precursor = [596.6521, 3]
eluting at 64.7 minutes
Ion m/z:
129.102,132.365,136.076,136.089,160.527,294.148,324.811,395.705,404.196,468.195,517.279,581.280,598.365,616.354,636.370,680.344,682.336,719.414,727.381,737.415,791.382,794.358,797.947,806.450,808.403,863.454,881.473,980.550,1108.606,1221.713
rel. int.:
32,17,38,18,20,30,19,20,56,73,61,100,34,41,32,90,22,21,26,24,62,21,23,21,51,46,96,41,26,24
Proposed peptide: IPTPLNTSGVQVIC(+71.04)M(+15.99)K
Confidence in the match: 80%
What each peak is:
| m/z | ion |
|---|---|
| 129.102 | y1-H2O |
| 294.148 | y2 |
| 404.196 | y3-CH4SO |
| 468.195 | y3 |
| 517.279 | y4-CH4SO |
| 581.280 | y4 |
| 636.370 | b6 |
| 680.344 | y5 |
| 719.414 | b7-H2O |
| 737.415 | b7 |
| 791.382 | y6-NH3 |
| 806.450 | b8-H2O |
| 808.403 | y6 |
| 863.454 | b9-H2O |
| 881.473 | b9 |
| 980.550 | b10 |
| 1108.606 | b11 |

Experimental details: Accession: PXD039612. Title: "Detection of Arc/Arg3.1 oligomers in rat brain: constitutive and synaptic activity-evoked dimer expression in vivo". Biological source: Rattus norvegicus. DSG-crosslinked tissue lysates immunoprecipitated (anti-Arc antibody or nanobody), SDS-PAGE, Coomassie-stained bands excised, in-gel trypsin digest; nanoLC C18 with Exploris 480, FAIMS (CV -45/-65 V), DDA. Cleavage enzyme: trypsin. Run on Orbitrap Exploris 480, fragmented with HCD.